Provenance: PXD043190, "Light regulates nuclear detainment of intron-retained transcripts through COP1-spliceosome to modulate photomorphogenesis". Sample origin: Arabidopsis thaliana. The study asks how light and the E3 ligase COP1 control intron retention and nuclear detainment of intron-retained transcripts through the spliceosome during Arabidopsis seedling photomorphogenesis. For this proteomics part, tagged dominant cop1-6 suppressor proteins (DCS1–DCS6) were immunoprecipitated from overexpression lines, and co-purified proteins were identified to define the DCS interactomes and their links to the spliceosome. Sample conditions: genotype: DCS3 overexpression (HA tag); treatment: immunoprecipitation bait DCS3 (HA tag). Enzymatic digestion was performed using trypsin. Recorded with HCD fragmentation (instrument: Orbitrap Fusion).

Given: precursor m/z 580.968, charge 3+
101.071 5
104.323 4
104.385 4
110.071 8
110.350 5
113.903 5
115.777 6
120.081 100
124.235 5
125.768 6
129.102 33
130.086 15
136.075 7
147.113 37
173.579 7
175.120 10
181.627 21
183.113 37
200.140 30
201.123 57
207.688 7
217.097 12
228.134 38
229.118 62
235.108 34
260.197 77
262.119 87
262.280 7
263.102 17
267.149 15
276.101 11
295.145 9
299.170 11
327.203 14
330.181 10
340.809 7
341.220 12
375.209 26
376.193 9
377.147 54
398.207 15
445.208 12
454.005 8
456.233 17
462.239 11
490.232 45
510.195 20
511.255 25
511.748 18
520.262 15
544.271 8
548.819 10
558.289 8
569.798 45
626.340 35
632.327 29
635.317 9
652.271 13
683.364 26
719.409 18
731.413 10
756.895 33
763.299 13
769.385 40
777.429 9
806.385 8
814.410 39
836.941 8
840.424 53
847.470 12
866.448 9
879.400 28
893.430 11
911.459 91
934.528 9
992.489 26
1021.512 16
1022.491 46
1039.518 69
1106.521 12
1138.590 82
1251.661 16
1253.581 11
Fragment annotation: y1 +K at 147.113, y2 +L at 260.197, y5 +QED at 632.327, y6 +H at 769.385, y7 +A at 840.424, y8 +A at 911.459, y8^2+ at 456.233, y9 +Q at 1039.518, y9^2+ at 520.262, y10 +V at 1138.590, y10^2+ at 569.798, y11 +I at 1251.661, y11^2+ at 626.340, y12^2+ +N at 683.364, y13^2+ +F at 756.895, y14^2+ +D at 814.410, b2 +ID at 229.118, b4 +FN at 490.232, y1-H2O at 129.102, y1-NH3 at 130.086, y9-H2O at 1021.512, y9-NH3 at 1022.491, y9-H2O^2+ at 511.255, y9-NH3^2+ at 511.748, a2 at 201.123, a4 at 462.239, internal-NI-CO at 200.140, internal-NI at 228.134, internal-DF-CO at 235.108, internal-FN at 262.119, internal-DF at 263.102, internal-VQA at 299.170, internal-NIV at 327.203, internal-IVQ at 341.220, internal-DFN at 377.147, internal-HQED at 510.195, imm Q at 101.071, imm H at 110.071, imm F at 120.081
Peptide matches: {"IDFNIVQAAHQEDLK": 0.99}
Modified residues: none
Formula: C77H121N21O25
Calculated mass: 1739.8842 Da
Matched intensity: 75%
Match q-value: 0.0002
Measured neutral mass: 1739.882 Da